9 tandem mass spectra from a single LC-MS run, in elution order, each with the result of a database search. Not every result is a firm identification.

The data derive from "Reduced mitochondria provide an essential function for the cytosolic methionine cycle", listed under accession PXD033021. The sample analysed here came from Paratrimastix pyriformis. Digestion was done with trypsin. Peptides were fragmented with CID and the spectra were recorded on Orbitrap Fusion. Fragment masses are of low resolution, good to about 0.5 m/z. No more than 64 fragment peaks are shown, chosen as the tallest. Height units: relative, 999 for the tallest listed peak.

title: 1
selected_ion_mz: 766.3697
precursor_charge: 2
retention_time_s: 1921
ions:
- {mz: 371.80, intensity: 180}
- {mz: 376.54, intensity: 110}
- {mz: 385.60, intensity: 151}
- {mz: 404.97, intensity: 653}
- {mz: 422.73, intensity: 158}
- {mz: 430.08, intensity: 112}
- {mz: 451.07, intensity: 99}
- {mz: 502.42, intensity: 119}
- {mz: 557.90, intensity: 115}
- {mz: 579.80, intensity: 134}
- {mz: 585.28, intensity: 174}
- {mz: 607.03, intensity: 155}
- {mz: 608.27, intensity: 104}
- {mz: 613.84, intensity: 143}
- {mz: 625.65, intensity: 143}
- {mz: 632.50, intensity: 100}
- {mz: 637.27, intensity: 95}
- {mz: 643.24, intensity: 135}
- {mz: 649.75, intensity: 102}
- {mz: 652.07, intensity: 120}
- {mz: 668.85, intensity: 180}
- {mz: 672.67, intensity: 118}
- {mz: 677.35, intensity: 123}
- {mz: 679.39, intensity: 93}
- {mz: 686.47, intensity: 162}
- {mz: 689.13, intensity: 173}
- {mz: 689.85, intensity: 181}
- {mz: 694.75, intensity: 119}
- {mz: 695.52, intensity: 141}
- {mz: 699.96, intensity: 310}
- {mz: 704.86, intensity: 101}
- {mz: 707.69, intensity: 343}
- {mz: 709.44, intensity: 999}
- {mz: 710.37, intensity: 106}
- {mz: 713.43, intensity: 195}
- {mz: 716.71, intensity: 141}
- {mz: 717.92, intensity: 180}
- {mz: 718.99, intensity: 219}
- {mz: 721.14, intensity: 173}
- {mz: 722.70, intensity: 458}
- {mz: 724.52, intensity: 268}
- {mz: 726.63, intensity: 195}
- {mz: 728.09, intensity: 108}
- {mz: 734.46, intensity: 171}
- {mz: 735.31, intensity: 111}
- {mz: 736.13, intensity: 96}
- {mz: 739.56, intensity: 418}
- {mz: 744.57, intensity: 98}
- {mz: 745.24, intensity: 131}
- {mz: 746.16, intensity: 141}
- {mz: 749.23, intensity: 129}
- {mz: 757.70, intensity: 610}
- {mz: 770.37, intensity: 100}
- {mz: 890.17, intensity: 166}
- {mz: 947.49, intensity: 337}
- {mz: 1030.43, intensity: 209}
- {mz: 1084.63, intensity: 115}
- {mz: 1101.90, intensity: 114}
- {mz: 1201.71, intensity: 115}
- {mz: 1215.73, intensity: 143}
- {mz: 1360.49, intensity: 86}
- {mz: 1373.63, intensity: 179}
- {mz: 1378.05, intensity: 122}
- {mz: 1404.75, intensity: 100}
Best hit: (+229.16)-SMHGQMEQAQR
How sure: almost certain, 99%
Runners-up: none in contention
Calculated mass: 1530.7234 Da
Matched intensity: 15%
Source protein: RNA helicase (PAPYR_2619, A0ABQ8UPS0)
Fragment assignments:
m/z 430.08: b2-H2O
m/z 502.42: y4
m/z 585.28: b3
m/z 757.70: precursor-H2O^2
m/z 770.37: b5
m/z 947.49: y8
m/z 1030.43: b7
m/z 1084.63: y9

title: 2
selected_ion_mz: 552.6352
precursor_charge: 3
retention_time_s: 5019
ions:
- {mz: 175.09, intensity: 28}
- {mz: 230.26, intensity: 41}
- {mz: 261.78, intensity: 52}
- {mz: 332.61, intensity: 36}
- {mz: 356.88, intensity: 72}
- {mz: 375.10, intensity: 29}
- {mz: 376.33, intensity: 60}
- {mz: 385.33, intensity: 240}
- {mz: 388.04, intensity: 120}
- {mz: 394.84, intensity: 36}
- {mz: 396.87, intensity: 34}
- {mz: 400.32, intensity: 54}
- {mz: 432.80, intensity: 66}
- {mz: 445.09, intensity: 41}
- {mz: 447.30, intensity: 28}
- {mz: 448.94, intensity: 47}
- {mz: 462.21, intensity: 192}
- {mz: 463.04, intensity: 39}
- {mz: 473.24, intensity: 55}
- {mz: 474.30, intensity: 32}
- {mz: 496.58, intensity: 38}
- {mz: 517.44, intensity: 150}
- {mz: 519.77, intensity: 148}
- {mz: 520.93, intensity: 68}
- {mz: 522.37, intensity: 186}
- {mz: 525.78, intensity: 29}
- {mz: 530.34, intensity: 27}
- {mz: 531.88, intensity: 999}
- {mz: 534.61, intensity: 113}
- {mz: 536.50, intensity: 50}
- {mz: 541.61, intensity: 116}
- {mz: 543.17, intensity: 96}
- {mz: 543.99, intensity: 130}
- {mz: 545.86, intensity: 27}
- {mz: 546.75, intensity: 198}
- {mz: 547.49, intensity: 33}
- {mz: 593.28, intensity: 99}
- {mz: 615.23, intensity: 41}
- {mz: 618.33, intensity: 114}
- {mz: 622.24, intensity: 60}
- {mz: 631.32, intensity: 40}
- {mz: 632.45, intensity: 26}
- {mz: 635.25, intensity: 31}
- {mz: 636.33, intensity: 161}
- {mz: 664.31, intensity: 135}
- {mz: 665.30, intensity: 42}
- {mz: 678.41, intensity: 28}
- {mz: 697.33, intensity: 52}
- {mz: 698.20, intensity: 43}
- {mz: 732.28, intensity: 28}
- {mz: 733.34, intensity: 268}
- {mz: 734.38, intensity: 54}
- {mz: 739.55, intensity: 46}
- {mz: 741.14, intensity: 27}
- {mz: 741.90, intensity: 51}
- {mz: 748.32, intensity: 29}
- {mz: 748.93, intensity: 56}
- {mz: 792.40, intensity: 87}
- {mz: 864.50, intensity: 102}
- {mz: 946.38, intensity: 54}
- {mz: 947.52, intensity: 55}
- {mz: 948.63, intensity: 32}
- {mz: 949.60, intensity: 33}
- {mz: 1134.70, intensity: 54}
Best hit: (+229.16)-AVFAN(+0.98)MQAAHPIR
How sure: almost certain, 99%
Runners-up: none in contention
Calculated mass: 1654.8816 Da
Matched intensity: 55%
Source protein: Pyruvate:ferredoxin oxidoreductase (PAPYR_7937, A0ABQ8UEB4)
Fragment assignments:
m/z 175.09: y1
m/z 332.61: y6^2
m/z 385.33: y3
m/z 396.87: y7^2
m/z 400.32: b2
m/z 432.80: b6^2
m/z 462.21: y8^2
m/z 519.77: y9^2
m/z 522.37: y4
m/z 531.88: b8^2
m/z 593.28: y5
m/z 618.33: b4
m/z 636.33: b10^2
m/z 664.31: y6
m/z 665.30: y6 M+1
m/z 678.41: y12^2
m/z 733.34: b5
m/z 734.38: b5 M+1
m/z 792.40: y7
m/z 864.50: b6

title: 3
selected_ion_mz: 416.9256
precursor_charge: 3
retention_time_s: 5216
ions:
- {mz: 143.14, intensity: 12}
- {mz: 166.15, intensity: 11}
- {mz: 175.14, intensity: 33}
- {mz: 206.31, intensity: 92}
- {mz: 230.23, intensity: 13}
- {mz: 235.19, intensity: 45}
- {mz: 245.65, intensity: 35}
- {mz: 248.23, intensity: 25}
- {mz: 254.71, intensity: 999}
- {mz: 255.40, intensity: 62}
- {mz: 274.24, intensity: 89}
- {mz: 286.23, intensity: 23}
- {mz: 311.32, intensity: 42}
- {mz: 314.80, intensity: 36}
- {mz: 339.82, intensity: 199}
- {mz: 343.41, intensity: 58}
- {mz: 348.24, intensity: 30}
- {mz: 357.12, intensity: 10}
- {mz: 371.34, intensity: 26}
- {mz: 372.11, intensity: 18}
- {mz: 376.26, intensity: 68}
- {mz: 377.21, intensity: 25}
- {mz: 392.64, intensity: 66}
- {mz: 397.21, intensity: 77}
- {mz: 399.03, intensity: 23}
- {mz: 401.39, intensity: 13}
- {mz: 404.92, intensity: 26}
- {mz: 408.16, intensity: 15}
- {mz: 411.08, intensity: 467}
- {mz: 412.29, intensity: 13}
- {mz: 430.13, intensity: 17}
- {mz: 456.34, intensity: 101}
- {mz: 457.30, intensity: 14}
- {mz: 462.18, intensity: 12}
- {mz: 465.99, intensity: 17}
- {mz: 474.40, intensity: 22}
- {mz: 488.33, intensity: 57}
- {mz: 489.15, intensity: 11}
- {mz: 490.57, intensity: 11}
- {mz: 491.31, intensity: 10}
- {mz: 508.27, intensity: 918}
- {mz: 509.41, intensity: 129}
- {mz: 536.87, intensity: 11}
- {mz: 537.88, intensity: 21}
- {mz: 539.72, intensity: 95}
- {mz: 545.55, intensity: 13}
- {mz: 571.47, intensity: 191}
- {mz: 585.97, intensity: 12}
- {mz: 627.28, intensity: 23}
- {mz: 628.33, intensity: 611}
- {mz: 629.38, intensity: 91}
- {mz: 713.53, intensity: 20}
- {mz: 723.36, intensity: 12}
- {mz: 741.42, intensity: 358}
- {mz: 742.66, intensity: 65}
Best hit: (+229.16)-LIN(+0.98)GLPHVR
How sure: almost certain, 99%
Runners-up: none in contention
Calculated mass: 1247.7553 Da
Matched intensity: 75%
Source protein: Uncharacterized protein (PAPYR_5278, A0ABQ8UHR1)
Fragment assignments:
m/z 175.14: y1
m/z 206.31: y3^2
m/z 254.71: y4^2
m/z 274.24: y2
m/z 311.32: y5^2
m/z 314.80: b4^2
m/z 339.82: y6^2
m/z 343.41: b1
m/z 371.34: b5^2
m/z 397.21: y7^2
m/z 456.34: b2
m/z 457.30: b2 M+1
m/z 488.33: b7^2
m/z 508.27: y4
m/z 509.41: y4 M+1
m/z 537.88: b8^2
m/z 571.47: b3
m/z 628.33: b4
m/z 629.38: b4 M+1
m/z 741.42: b5

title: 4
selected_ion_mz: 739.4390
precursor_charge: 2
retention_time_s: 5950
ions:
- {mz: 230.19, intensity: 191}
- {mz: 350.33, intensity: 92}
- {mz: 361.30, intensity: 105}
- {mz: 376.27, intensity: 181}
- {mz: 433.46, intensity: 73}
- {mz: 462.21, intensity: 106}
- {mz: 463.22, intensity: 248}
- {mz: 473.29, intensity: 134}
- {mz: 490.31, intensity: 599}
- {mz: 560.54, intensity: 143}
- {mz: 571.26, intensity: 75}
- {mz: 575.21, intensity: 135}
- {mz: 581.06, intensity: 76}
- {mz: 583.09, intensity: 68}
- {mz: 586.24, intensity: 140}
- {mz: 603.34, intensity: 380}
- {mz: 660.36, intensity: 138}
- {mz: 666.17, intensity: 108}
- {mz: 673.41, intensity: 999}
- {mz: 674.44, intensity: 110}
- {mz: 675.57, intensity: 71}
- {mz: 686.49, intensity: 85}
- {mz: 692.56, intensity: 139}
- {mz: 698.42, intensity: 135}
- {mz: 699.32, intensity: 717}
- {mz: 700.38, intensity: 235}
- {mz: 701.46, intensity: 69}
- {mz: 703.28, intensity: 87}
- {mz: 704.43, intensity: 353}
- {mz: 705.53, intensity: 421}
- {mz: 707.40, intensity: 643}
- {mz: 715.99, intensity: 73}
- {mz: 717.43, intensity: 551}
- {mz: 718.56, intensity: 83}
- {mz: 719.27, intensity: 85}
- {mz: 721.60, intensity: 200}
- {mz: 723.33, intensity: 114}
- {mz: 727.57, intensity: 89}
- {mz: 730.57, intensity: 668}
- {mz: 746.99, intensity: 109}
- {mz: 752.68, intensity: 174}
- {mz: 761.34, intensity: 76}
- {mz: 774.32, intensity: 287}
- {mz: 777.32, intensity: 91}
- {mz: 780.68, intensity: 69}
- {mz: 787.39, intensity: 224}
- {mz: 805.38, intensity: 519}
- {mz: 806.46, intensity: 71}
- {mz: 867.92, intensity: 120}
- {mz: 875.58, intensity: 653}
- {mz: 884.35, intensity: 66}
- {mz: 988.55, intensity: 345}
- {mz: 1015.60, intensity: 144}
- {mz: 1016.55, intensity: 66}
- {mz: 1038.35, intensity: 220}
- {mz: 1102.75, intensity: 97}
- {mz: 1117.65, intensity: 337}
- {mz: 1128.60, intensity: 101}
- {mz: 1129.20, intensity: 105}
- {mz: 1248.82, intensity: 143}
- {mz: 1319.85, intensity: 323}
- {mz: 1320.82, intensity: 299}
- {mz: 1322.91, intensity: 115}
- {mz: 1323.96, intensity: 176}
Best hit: (+229.16)-MQ(+0.98)ITTPISK(+229.16)
How sure: almost certain, 99%
Runners-up: none in contention
Calculated mass: 1476.8627 Da
Matched intensity: 51%
Source protein: Integral membrane protein (PAPYR_6444, A0ABQ8UJP0)
Fragment assignments:
m/z 361.30: b1
m/z 376.27: y1
m/z 462.21: a2
m/z 463.22: y2
m/z 473.29: b2-NH3
m/z 490.31: b2
m/z 575.21: a3
m/z 586.24: b3-NH3
m/z 603.34: b3
m/z 673.41: y4
m/z 674.44: y4 M+1
m/z 686.49: b4-H2O
m/z 704.43: b4
m/z 730.57: precursor-H2O^2
m/z 774.32: y5
m/z 787.39: b5-H2O
m/z 805.38: b5
m/z 806.46: b5 M+1
m/z 875.58: y6
m/z 884.35: b6-H2O
m/z 988.55: y7
m/z 1015.60: b7
m/z 1016.55: b7 M+1
m/z 1102.75: b8
m/z 1117.65: y8

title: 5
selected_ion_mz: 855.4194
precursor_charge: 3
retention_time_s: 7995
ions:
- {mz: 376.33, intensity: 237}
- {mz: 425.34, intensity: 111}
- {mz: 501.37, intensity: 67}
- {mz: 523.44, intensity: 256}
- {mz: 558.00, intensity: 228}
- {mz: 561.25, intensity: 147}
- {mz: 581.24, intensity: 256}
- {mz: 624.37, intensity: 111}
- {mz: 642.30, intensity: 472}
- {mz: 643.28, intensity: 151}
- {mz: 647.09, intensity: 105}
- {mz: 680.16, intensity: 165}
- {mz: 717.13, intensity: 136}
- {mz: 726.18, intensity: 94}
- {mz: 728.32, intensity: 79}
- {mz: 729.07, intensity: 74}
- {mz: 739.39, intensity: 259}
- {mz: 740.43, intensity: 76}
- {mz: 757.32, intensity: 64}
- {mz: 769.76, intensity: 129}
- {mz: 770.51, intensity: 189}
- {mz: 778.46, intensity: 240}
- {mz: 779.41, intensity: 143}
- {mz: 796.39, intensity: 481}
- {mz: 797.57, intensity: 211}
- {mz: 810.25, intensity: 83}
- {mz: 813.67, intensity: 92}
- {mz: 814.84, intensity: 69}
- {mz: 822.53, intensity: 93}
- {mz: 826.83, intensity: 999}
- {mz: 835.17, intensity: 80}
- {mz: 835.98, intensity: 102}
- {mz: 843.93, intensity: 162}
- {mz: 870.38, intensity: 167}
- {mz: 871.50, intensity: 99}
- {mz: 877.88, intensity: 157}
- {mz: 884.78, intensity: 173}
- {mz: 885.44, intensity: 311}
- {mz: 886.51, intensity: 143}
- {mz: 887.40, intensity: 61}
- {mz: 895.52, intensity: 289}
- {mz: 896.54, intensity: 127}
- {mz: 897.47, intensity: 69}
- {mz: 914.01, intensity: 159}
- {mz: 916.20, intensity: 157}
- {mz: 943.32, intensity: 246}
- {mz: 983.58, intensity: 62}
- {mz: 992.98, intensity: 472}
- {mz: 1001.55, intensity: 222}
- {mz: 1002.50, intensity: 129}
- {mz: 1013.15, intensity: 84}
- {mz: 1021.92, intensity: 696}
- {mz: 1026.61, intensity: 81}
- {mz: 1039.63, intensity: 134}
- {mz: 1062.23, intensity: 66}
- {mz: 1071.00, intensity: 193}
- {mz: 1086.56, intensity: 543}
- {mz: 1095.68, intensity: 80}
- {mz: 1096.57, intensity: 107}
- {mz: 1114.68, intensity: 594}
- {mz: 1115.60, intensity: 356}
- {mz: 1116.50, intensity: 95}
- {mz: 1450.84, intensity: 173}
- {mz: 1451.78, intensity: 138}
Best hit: (+229.16)-TTEPVEDIPC(+57.02)GNTAGLVGVDQY
How sure: highly likely, 90%
Runners-up: none in contention
Calculated mass: 2563.2315 Da
Matched intensity: 32%
Fragment assignments:
m/z 425.34: y3
m/z 501.37: b7^2
m/z 561.25: b3
m/z 581.24: y5
m/z 680.16: y6
m/z 739.39: b5-H2O
m/z 740.43: b5-H2O M+1
m/z 757.32: b5
m/z 813.67: b13-H2O^2
m/z 822.53: b13^2
m/z 943.32: b16^2
m/z 992.98: b17^2
m/z 1001.55: b7
m/z 1002.50: b7 M+1
m/z 1071.00: b19^2
m/z 1096.57: b8-H2O
m/z 1114.68: b8
m/z 1115.60: b8 M+1
m/z 1450.84: y14
m/z 1451.78: y14 M+1

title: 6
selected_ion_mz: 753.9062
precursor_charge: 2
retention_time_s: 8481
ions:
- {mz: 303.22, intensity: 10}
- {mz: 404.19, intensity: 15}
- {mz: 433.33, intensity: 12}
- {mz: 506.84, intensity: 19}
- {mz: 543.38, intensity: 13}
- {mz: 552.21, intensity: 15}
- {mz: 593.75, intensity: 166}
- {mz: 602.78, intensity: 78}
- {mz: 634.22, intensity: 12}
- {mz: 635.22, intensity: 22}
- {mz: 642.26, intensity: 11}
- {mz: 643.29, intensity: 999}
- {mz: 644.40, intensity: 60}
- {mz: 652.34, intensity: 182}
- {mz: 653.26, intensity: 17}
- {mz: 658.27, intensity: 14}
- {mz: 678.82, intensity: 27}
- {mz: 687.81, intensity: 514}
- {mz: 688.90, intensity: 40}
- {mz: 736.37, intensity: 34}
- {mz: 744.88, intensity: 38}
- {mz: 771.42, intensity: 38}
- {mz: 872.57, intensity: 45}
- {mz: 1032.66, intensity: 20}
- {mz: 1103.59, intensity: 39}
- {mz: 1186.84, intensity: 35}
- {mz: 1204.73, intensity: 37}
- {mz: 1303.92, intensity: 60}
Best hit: (+229.16)-SLLDLTC(+57.02)ATVAN
How sure: highly likely, 90%
Runners-up: none in contention
Calculated mass: 1505.7962 Da
Matched intensity: 16%
Source protein: WSKP1 protein (PAPYR_6007, A0ABQ8UGE2)
Fragment assignments:
m/z 303.22: y3
m/z 404.19: y4
m/z 543.38: b3
m/z 635.22: y6
m/z 736.37: y7
m/z 744.88: precursor-H2O^2
m/z 771.42: b5
m/z 872.57: b6
m/z 1032.66: b7
m/z 1103.59: b8
m/z 1186.84: b9-H2O
m/z 1204.73: b9
m/z 1303.92: b10

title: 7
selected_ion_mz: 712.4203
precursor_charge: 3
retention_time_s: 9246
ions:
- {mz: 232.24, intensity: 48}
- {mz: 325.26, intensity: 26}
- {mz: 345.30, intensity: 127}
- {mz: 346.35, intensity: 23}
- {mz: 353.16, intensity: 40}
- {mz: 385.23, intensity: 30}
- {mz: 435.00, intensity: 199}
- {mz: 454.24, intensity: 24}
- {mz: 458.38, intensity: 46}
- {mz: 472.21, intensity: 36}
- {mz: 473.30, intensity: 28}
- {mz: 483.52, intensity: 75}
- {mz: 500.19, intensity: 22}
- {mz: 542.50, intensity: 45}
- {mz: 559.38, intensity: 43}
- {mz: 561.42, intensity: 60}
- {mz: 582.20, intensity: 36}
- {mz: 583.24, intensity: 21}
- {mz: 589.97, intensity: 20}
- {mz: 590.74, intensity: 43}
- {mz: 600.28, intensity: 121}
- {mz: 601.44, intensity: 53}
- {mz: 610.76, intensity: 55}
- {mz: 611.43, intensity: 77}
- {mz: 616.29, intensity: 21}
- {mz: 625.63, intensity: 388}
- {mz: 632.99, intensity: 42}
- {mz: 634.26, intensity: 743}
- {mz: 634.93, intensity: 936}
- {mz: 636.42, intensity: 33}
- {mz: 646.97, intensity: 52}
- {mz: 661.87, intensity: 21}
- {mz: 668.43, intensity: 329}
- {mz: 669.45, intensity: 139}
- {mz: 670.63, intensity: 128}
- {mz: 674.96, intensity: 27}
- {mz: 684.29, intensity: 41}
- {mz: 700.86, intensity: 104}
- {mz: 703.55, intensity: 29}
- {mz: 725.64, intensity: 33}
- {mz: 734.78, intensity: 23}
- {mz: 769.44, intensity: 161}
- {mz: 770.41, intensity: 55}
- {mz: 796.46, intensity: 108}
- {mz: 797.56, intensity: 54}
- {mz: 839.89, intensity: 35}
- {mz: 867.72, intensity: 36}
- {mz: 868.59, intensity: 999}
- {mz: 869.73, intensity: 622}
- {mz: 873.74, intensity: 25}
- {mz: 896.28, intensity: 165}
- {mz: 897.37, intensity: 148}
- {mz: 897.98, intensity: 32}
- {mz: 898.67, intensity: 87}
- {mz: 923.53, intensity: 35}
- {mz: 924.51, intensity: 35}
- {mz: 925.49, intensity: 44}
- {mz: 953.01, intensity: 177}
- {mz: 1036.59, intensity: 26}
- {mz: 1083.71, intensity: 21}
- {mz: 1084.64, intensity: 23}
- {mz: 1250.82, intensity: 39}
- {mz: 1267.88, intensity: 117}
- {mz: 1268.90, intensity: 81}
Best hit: (+229.16)-N(+0.98)ITPLVPSWTQPIIIGR
How sure: highly likely, 95%
Runners-up: none in contention
Calculated mass: 2134.2353 Da
Matched intensity: 61%
Source protein: Isocitrate dehydrogenase [NADP] (PAPYR_1538, A0ABQ8USP9)
Fragment assignments:
m/z 232.24: y2
m/z 345.30: y3 or b1
m/z 435.00: b6^2
m/z 559.38: b3
m/z 625.63: y11-H2O^2
m/z 634.26: y11^2
m/z 668.43: y6
m/z 669.45: y6 M+1
m/z 769.44: b5
m/z 770.41: b5 M+1
m/z 796.46: y7
m/z 797.56: y7 M+1
m/z 868.59: b6
m/z 869.73: b6 M+1
m/z 896.28: y16^2 or b14^2
m/z 953.01: b15^2
m/z 1083.71: y9
m/z 1267.88: y11
m/z 1268.90: y11 M+1

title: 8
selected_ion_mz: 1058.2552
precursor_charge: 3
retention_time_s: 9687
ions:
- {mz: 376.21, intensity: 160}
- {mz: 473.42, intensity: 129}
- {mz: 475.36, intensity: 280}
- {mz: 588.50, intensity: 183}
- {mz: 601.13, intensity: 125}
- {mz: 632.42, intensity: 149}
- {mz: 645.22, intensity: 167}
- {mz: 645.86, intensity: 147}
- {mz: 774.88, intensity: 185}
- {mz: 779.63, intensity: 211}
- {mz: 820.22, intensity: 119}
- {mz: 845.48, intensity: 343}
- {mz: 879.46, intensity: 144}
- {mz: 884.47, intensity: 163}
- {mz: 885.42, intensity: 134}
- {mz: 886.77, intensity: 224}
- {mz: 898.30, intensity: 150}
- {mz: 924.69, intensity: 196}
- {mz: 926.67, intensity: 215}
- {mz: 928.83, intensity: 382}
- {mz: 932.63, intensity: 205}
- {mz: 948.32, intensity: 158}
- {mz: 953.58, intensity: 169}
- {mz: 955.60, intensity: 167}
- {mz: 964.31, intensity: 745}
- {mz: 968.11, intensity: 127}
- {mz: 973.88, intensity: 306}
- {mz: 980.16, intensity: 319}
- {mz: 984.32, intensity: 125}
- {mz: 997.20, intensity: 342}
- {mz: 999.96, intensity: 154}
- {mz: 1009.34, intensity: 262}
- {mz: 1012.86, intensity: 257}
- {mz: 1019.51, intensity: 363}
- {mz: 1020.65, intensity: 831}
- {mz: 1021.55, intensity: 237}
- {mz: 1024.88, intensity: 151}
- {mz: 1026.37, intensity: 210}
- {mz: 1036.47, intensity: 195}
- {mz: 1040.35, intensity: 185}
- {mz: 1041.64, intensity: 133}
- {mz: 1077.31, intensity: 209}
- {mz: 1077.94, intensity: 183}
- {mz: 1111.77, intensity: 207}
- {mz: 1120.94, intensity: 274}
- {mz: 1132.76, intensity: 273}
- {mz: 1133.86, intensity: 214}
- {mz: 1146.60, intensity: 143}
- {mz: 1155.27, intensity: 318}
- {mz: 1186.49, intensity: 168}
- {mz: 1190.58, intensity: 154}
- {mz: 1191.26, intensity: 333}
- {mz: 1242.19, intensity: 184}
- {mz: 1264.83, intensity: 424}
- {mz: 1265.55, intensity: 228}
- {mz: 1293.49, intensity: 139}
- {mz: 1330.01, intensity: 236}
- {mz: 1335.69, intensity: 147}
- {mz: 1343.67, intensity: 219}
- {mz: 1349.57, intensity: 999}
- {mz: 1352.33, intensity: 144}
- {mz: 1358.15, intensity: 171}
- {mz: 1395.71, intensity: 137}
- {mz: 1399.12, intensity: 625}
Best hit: (+229.16)-YAAHPDPALYQSIQAALISSAEGLVK(+229.16) picked at isotope +1
How sure: more likely than not, 80%
Runners-up: none in contention
Fragment assignments:
m/z 376.21: y1
m/z 475.36: y2
m/z 588.50: y3
m/z 845.48: y6
m/z 884.47: b6
m/z 928.83: b15^2
m/z 932.63: y7
m/z 964.31: b16^2
m/z 1019.51: y8
m/z 1020.65: b17^2
m/z 1077.31: b18^2
m/z 1111.77: b19-H2O^2
m/z 1120.94: b19^2
m/z 1132.76: y9
m/z 1133.86: y9 M+1
m/z 1155.27: b20-H2O^2
m/z 1349.57: b24^2
m/z 1399.12: b25^2

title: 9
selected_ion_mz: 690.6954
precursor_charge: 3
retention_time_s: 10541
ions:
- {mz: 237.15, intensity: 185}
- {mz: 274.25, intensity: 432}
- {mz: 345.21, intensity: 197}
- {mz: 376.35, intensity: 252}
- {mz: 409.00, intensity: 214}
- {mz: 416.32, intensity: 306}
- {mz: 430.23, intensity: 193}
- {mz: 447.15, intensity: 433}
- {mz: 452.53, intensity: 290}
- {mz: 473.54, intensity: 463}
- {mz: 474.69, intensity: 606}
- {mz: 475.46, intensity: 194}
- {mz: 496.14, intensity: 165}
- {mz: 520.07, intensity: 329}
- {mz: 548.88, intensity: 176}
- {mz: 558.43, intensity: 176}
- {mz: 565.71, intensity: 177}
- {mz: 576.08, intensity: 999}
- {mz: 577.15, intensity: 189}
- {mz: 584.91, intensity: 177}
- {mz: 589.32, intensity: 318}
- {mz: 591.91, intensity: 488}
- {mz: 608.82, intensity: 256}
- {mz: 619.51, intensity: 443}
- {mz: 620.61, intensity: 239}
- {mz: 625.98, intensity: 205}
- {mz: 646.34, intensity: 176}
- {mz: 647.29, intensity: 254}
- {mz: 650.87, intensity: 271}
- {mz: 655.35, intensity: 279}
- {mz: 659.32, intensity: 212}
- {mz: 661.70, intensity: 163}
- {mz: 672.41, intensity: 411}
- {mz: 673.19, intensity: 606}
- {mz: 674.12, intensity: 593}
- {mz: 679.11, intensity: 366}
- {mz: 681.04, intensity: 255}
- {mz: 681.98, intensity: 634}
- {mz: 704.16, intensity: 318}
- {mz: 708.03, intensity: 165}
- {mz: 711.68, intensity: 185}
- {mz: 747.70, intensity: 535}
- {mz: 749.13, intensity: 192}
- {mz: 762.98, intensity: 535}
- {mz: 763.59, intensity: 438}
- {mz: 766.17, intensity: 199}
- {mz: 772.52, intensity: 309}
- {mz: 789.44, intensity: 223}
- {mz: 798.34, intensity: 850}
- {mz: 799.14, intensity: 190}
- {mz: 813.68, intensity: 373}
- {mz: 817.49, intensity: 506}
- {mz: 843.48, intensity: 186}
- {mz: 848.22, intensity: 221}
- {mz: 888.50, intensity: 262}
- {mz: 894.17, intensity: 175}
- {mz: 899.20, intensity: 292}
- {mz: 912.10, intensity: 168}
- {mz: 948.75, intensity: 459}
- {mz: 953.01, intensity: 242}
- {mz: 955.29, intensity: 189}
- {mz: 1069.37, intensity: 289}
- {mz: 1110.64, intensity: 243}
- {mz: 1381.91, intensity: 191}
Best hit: LFDVPDPDGLLAQIC(+57.02)AAVR
How sure: almost certain, 99%
Runners-up: none in contention
Calculated mass: 2069.0616 Da
Matched intensity: 27%
Source protein: Highly reducing polyketide synthase sdnO (PAPYR_8743, A0ABQ8UFG9)
Fragment assignments:
m/z 274.25: y2
m/z 345.21: y3 or y6^2
m/z 376.35: b3
m/z 416.32: y4
m/z 591.91: b11^2
m/z 672.41: y6-NH3
m/z 747.70: b14^2
m/z 789.44: y15-H2O^2
m/z 798.34: y15^2
m/z 817.49: y7
m/z 848.22: y16^2
m/z 888.50: y8
m/z 899.20: b17^2
m/z 948.75: b18^2